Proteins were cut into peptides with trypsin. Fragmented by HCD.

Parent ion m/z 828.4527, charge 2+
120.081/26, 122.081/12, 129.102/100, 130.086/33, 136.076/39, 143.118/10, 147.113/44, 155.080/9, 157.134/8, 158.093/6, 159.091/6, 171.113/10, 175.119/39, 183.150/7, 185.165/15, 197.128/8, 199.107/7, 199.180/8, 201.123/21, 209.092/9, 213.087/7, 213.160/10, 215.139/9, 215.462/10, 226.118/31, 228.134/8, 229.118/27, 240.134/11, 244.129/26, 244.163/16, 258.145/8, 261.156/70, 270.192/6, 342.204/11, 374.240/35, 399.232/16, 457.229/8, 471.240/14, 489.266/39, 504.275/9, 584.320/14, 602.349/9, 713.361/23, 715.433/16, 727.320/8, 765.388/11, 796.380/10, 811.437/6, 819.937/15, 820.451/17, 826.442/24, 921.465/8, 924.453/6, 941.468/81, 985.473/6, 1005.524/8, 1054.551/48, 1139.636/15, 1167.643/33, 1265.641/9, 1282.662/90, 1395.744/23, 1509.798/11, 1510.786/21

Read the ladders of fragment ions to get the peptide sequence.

Taking the precursor at m/z 828.4527 with its charge of 2+, we get a neutral mass of 1654.891 Da.

y-ion series, C-terminus onward, starting at 19.018 (water plus a proton):
y1 147.113: +128.095 = K
y2 261.156: +114.043 = N
y3 374.240: +113.084 = L/I
y4 489.266: +115.026 = D
y5 602.349: +113.083 = L/I
y6 715.433: +113.084 = L/I
What is left from the last y ion to MH+: 940.47 = a gap (residues unknown)

In the b series, reading runs from the N-terminus and begins at a proton (1.007):
b2 270.192: +269.185 = perhaps L/I + R (order unknown)
b3 399.232: +129.040 = E
b5 584.320: +185.088 = perhaps A + N, or G + Q (order unknown)
b6 713.361: +129.041 = E
b7 826.442: +113.081 = L/I
b8 941.468: +115.026 = D
b9 1054.551: +113.083 = L/I
b10 1167.643: +113.092 = L/I
b11 1282.662: +115.019 = D
b12 1395.744: +113.082 = L/I
b13 1509.798: +114.054 = N
Subtracting water and the last b ion from MH+: 128.09 = K

That gives [269.185 Da]E[185.088 Da]ELDLLDLNK; these steps do not settle the rest. I and L are not distinguished.

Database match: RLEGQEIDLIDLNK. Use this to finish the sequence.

RL weighs 269.185, for the gap of 269.185.
GQ weighs 185.080, for the gap of 185.088.
Peptide mass: 1654.889 Da (calculated).

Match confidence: 99%
Fragment annotation:
- 147.113: y1
- 261.156: y2
- 374.240: y3
- 489.266: y4
- 602.349: y5
- 715.433: y6
- 270.192: b2
- 399.232: b3
- 584.320: b5
- 713.361: b6
- 826.442: b7
- 941.468: b8
- 471.240: b8^2
- 1054.551: b9
- 1167.643: b10
- 1282.662: b11
- 1395.744: b12
- 1509.798: b13
- 129.102: y1-18
- 130.086: y1-17
- 244.129: y2-17
- 1265.641: b11-17
- 1139.636: a10
- 819.937: parent-17^2
- 201.123: ID-28 internal
- 228.134: LN internal
- 229.118: ID internal
- 342.204: IDL internal
- 457.229: DLID internal